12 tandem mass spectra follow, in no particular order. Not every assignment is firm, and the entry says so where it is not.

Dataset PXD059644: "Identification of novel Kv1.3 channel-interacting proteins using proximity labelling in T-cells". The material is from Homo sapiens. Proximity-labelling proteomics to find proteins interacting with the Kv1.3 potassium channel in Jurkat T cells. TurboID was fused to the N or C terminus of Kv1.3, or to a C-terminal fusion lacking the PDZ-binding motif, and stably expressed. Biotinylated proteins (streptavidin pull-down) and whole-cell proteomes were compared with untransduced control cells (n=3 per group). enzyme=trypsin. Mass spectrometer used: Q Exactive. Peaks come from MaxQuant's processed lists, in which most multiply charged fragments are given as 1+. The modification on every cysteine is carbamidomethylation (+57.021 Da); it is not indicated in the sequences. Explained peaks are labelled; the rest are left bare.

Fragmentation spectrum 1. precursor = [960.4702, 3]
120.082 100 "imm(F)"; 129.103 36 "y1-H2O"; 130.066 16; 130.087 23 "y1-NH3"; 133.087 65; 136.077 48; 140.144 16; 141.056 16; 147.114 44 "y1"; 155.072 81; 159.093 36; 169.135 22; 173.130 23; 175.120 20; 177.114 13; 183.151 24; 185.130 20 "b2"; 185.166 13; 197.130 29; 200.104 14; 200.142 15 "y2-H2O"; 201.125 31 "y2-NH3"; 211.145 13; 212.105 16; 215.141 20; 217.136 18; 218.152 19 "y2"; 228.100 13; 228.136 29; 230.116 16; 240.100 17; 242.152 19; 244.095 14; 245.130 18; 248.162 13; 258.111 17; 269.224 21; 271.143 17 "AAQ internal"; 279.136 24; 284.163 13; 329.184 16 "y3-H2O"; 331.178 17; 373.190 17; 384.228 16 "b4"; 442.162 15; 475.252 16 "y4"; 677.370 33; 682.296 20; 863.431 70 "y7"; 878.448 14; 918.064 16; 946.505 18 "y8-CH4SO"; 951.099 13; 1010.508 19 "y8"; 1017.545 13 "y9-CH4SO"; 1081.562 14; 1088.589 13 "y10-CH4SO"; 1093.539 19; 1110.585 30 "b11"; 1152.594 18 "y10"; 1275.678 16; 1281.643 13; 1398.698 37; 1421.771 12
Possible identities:
1. IAAQLQGIEADMLDQEAAFM(ox)QIQEAK with an M+1 precursor - 0.90
PTMs: oxidation on M20; Explained intensity: 36%

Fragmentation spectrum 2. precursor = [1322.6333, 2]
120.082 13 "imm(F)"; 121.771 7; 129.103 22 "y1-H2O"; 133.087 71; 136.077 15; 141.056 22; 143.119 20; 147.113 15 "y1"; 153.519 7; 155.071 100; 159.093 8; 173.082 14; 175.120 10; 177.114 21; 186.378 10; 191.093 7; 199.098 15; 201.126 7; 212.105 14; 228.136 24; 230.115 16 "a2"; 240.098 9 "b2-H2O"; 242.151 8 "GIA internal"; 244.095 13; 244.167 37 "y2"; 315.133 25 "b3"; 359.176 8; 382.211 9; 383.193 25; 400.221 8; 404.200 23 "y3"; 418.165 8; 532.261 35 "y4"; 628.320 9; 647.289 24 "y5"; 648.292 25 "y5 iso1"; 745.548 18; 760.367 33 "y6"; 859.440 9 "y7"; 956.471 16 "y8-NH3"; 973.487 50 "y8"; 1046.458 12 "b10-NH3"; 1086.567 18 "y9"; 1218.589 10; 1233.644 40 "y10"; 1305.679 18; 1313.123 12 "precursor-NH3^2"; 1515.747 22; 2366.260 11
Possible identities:
1. QEGIATSDNFM(ox)QAFLNVLDQCPK with an M+2 precursor - 0.85
PTMs: oxidation on M11; Explained intensity: 45%

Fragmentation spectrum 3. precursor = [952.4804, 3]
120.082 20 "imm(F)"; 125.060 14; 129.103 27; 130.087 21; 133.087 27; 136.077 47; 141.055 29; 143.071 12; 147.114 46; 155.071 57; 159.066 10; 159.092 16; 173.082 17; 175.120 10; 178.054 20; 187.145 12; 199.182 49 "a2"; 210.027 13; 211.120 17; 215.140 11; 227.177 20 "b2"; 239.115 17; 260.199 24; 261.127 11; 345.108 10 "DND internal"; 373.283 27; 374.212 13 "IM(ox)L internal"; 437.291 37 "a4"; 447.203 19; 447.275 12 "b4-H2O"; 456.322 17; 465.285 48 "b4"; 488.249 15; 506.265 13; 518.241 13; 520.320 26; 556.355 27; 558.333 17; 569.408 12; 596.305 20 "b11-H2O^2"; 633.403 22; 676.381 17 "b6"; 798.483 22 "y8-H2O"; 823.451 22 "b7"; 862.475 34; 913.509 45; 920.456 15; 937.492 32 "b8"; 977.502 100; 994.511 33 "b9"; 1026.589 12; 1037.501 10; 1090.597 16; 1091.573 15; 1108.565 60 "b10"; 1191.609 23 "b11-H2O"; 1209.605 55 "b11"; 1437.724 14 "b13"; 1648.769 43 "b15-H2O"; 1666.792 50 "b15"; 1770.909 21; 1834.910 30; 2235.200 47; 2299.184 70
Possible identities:
1. IITHPNFNGNTLDNDIM(ox)LIKLSSPAT - 0.90
PTMs: oxidation on M17; Mass error: -11.9 ppm; Explained intensity: 36%; Specificity: one end was not made by the enzyme

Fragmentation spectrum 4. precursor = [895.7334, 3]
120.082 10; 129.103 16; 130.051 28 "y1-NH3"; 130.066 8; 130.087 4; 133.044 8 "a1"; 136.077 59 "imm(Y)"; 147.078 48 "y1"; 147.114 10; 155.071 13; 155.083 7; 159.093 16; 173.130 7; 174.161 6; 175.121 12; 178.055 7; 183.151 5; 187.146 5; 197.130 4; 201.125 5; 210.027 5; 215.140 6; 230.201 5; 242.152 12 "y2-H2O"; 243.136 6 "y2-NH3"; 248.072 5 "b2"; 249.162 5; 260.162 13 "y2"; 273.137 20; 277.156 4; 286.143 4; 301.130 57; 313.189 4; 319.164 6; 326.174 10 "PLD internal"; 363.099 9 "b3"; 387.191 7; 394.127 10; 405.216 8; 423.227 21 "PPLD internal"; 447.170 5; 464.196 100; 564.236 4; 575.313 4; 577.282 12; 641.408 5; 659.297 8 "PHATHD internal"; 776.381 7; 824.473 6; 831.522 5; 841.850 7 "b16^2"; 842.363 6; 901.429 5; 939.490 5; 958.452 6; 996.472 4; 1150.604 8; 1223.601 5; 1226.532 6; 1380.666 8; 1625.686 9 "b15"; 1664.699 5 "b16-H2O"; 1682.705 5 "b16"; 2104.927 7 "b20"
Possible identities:
1. CSDAAGYPHATHDLEGPPLDAYSIQ - 0.90
PTMs: only the fixed ones; Mass error: -1.1 ppm; Explained intensity: 35%; Specificity: one end was not made by the enzyme

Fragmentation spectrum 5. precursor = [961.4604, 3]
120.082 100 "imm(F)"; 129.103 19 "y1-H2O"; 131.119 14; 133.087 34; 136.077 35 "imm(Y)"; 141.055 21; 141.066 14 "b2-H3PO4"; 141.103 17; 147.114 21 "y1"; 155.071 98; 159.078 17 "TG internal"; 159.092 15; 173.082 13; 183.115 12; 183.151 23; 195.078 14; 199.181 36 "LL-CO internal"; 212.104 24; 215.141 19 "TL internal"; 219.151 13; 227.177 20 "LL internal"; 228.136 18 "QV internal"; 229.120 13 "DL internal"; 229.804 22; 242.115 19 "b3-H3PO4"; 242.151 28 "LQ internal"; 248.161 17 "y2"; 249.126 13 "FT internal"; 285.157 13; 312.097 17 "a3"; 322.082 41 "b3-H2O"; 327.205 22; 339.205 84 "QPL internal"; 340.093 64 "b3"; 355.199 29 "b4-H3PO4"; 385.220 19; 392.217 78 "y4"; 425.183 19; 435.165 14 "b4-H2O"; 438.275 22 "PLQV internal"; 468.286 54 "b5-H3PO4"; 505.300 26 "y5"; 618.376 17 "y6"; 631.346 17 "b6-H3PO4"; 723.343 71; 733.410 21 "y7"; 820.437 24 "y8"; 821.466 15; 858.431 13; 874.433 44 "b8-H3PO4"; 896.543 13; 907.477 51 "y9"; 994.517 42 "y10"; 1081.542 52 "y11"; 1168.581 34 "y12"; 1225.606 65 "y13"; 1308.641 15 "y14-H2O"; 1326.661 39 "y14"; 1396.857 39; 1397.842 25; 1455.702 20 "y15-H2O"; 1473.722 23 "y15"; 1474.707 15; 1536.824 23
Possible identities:
1. S(ph)ATLLYDQPLQVFTGSSSSSDLISGTK - 0.75
2. SAT(ph)LLYDQPLQVFTGSSSSSDLISGTK - 0.25

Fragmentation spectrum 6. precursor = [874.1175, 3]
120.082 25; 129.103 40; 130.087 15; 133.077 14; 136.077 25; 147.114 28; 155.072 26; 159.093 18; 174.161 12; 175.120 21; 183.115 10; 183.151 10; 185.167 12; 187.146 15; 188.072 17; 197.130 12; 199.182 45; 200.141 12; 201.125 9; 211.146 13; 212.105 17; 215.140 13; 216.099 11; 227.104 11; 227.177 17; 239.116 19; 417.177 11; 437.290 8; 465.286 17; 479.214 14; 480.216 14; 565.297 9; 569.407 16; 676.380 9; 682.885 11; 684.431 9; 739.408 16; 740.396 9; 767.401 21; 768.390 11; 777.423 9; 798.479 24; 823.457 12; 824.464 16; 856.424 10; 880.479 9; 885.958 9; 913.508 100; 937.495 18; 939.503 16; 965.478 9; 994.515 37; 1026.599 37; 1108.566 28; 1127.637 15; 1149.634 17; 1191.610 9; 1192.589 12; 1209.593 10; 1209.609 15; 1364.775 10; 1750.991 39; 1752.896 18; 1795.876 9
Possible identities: no peptide assigned

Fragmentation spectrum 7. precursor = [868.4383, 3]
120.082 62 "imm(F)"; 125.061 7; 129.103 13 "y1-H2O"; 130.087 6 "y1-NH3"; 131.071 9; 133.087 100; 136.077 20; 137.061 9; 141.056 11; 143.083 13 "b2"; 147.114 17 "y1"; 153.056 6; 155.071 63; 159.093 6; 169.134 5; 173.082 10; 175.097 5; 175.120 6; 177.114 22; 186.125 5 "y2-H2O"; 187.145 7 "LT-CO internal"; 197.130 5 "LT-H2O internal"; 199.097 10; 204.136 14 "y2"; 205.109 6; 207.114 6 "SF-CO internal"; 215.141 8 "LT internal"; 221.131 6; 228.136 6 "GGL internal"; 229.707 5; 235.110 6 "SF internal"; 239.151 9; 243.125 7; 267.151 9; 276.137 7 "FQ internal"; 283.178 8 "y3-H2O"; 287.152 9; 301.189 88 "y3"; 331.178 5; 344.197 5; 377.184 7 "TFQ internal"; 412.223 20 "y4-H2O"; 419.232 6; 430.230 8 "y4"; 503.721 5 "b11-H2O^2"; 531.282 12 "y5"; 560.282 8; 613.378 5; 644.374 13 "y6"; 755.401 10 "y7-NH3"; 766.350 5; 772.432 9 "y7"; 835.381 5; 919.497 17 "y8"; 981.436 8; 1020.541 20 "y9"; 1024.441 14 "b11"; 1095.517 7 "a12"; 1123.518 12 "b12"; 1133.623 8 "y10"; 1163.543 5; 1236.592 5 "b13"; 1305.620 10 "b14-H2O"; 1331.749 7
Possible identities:
1. AATGGLADDHDVLSFLTFQLTEPGK - 0.99
PTMs: none; Mass error: +0.6 ppm; Explained intensity: 53%; Specificity: one end was not made by the enzyme

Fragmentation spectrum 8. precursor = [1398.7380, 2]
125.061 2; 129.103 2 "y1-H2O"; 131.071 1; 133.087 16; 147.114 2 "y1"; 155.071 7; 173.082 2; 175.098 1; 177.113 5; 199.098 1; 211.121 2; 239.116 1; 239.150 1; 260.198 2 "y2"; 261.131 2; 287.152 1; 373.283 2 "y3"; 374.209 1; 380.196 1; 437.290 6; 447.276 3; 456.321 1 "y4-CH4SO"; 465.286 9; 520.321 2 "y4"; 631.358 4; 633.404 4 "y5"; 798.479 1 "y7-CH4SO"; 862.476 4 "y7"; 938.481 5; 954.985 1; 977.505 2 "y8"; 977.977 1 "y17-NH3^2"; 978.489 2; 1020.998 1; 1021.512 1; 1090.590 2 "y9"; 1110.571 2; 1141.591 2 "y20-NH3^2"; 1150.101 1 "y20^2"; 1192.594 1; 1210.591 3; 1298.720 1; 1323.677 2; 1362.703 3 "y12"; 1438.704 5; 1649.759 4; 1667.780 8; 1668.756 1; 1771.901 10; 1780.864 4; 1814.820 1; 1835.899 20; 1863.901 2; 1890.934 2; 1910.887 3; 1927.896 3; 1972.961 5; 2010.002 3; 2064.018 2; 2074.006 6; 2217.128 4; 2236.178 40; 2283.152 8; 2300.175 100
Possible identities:
1. INAAKIITHPNFNGNTLDNDIM(ox)LIK - 0.90
PTMs: oxidation on M22; Mass error: -0.9 ppm; Explained intensity: 9%; Specificity: one end was not made by the enzyme

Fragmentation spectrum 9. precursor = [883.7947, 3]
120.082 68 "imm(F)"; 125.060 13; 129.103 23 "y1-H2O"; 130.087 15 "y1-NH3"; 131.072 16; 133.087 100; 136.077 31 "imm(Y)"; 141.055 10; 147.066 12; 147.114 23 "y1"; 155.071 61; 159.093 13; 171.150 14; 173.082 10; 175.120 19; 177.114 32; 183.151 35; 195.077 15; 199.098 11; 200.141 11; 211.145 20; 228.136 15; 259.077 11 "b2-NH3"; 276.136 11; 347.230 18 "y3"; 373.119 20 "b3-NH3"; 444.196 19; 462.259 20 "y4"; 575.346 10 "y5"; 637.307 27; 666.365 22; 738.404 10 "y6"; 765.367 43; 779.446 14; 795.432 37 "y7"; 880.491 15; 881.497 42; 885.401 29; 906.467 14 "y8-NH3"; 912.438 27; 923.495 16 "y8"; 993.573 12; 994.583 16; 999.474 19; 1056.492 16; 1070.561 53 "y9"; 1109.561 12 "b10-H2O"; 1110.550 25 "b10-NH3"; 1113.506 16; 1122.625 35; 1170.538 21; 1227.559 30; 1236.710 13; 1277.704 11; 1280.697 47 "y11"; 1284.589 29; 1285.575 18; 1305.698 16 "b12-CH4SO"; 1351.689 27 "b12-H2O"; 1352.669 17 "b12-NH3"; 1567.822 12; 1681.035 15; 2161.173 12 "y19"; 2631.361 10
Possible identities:
1. QM(ox)NVGTRPINLEPIFQGYIDSLK - 0.90
PTMs: oxidation on M2; Mass error: -0.4 ppm; Explained intensity: 36%; Specificity: one end was not made by the enzyme

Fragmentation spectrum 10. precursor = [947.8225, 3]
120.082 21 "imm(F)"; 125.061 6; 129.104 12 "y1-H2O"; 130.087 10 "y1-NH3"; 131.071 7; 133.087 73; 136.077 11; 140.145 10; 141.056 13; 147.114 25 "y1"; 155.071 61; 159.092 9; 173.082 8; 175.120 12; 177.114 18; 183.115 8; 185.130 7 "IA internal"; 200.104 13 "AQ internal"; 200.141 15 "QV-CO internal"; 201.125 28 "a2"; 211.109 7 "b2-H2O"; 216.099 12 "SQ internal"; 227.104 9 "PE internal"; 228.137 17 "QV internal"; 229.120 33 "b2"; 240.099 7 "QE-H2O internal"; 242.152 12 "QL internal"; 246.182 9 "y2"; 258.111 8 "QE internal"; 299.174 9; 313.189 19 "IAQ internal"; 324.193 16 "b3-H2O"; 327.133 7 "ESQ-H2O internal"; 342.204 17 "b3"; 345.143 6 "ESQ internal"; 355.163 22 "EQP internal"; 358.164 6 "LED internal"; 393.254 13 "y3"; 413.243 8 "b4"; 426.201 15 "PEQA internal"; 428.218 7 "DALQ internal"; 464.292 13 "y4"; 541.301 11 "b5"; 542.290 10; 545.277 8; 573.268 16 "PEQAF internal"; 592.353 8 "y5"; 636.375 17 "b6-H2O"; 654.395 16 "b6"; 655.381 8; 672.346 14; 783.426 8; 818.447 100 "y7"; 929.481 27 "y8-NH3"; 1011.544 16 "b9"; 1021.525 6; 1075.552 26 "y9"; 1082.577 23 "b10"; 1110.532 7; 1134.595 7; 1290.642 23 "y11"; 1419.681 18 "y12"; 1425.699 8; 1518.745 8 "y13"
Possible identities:
1. EVIAQLLEDALQVESQEQPEQAFVK - 0.99
PTMs: none; Mass error: +0.5 ppm; Explained intensity: 69%

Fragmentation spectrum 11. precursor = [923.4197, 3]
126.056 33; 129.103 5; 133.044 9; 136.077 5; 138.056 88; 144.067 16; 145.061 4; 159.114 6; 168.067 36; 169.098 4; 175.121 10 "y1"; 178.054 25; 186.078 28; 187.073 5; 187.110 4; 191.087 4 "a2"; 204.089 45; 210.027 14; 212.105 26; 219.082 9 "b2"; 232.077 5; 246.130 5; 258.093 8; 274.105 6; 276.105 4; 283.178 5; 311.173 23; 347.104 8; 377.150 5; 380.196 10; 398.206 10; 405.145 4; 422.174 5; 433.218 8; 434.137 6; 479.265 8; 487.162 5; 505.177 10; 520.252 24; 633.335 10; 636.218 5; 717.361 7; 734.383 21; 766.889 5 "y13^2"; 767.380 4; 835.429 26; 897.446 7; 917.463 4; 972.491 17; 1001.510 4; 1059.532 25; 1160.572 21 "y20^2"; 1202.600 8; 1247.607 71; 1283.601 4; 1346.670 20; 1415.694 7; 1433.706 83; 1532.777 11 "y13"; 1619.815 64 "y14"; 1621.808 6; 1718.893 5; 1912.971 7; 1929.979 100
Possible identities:
1. MSDNDDIEVESDADKRAHHNALER with an M+1 precursor - 0.60

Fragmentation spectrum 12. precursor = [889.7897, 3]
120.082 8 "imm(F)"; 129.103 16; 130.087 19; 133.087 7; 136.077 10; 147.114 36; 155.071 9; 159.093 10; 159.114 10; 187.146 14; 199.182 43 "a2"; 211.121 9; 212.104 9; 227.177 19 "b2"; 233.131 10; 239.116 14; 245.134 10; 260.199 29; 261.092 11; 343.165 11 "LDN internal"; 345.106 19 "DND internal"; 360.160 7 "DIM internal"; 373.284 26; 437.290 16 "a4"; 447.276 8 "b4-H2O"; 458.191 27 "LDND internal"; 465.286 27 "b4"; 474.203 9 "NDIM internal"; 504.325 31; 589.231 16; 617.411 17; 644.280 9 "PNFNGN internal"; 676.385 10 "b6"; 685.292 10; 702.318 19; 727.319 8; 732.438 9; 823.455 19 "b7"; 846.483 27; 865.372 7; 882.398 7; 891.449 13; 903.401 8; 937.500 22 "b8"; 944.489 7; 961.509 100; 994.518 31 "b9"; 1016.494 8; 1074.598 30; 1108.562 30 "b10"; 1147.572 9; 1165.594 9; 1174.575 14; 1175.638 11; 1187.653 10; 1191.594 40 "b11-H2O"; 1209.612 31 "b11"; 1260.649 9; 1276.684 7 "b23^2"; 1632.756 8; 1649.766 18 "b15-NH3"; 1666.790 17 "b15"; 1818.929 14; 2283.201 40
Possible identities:
1. IITHPNFNGNTLDNDIMLIKLSSP - 0.90
PTMs: none; Mass error: -9.9 ppm; Explained intensity: 38%; Specificity: one end was not made by the enzyme